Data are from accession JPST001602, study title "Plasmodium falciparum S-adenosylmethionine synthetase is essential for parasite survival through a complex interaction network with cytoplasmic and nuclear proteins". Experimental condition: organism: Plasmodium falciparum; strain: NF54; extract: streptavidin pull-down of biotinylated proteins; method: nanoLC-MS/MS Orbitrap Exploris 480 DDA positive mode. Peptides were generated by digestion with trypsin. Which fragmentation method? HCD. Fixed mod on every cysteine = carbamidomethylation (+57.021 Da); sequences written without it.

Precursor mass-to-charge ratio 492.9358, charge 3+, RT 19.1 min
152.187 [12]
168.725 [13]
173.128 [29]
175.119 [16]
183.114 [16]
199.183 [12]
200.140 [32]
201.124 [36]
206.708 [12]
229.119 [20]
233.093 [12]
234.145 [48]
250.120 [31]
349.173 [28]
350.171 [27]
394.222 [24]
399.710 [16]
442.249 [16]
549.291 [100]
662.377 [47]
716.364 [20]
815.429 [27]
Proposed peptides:
  KKEDTNVISLDSK: 90%
PTMs: none | Calculated mass: 1475.7831 Da | Error: +1.6 ppm | Intensity explained: 70% | Bonds covered: 5 of 12 | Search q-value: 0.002 | Neutral mass: 1475.786 Da | Residues the ladder does not order: K1-N6, S9-L10, S12-K13
Peak assignments: 173.128 is internal IS-CO | 183.114 is internal IS-H2O | 201.124 is internal IS | 229.119 is internal LD | 234.145 is y2 | 349.173 is y3 | 350.171 is b6-NH3^2 | 399.710 is b7-NH3^2 | 549.291 is y5 | 662.377 is y6 | 716.364 is b6 | 815.429 is b7